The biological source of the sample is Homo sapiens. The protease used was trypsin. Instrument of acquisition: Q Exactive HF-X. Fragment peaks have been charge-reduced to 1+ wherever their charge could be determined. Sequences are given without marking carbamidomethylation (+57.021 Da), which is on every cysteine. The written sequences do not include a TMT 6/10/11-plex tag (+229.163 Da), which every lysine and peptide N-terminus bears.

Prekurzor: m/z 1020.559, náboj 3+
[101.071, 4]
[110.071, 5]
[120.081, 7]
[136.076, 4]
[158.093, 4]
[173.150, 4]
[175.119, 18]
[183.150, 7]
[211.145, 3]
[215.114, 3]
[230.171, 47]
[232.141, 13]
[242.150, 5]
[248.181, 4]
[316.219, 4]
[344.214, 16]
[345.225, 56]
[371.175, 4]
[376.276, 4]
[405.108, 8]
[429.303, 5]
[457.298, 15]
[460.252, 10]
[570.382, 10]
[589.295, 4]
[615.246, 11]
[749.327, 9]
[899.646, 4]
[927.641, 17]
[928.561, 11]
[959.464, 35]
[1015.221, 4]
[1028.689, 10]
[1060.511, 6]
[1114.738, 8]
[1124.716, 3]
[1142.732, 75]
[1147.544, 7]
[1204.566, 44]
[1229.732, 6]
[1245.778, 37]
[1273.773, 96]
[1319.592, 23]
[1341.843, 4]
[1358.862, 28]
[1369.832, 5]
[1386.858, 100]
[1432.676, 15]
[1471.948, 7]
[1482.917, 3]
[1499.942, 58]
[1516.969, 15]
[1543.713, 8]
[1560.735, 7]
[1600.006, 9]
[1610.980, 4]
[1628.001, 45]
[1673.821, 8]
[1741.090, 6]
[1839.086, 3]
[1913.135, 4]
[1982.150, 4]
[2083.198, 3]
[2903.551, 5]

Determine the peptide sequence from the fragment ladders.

The precursor m/z of 1020.559 at charge 3+ translates to a neutral mass of 3058.655 Da.

y series | from C-terminus | start H2O + H+ (19.018):
y1 175.119: +156.101 = R
y2 232.141: +57.022 = G
y3 345.225: +113.084 = L/I
y4 460.252: +115.027 = D
y5 589.295: +129.043 = E
y6 749.327: +160.032 = C(+57.02)
y8 959.464: +210.137 = possibly L/I + P
y9 1060.511: +101.047 = T
y10 1147.544: +87.033 = S
y11 1204.566: +57.022 = G
y12 1319.592: +115.026 = D
y13 1432.676: +113.084 = L/I
y14 1560.735: +128.059 = Q
y15 1673.821: +113.086 = L/I
Intact peptide (MH+) less the final y ion: 1385.84 = a gap of unknown composition

b ions in order from the N-terminus, measured from a proton (1.007):
b1 344.214: +343.207 = N with the terminal +229.16
b2 457.298: +113.084 = L/I
b3 570.382: +113.084 = L/I
b4 927.641: +357.259 = K(+229.16)
b5 1028.689: +101.048 = T
b6 1142.732: +114.043 = N
b7 1273.773: +131.041 = M
b8 1386.858: +113.085 = L/I
b9 1499.942: +113.084 = L/I
b10 1628.001: +128.059 = Q
b11 1741.090: +113.089 = L/I
b13 1913.135: +172.045 = possibly D + G

Partial sequence: NLLKTNMLLQLDGST<210.137>CEDLGR. L stands for leucine or isoleucine, which have the same mass.

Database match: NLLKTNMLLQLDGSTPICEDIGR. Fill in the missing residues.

Gap 210.137 -> PI (210.137)
The peptide's calculated mass is 3058.656 Da.

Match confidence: 99%
Annotated peaks:
  101.071 Q immonium
  158.093 y1-17
  175.119 y1
  183.150 internal-PI-28
  211.145 internal-PI
  215.114 y2-17
  230.171 intact tag
  232.141 y2
  242.150 internal-LQ
  316.219 a1
  344.214 b1
  345.225 y3
  371.175 internal-PIC
  405.108 internal-CED
  429.303 a2
  457.298 b2
  460.252 y4
  570.382 b3
  589.295 y5
  615.246 internal-PICED
  749.327 y6
  899.646 a4
  927.641 b4
  928.561 b12^2
  959.464 y8
  1028.689 b5
  1060.511 y9
  1114.738 a6
  1124.716 b6-18
  1142.732 b6
  1147.544 y10
  1204.566 y11
  1245.778 a7
  1273.773 b7
  1319.592 y12
  1358.862 a8
  1369.832 b8-17
  1386.858 b8
  1432.676 y13
  1471.948 a9
  1482.917 b9-17
  1499.942 b9
  1543.713 y14-17
  1560.735 y14
  1600.006 a10
  1610.980 b10-17
  1628.001 b10
  1673.821 y15
  1741.090 b11
  1839.086 b12-17
  1913.135 b13
  1982.150 b14-18
  2083.198 b15-18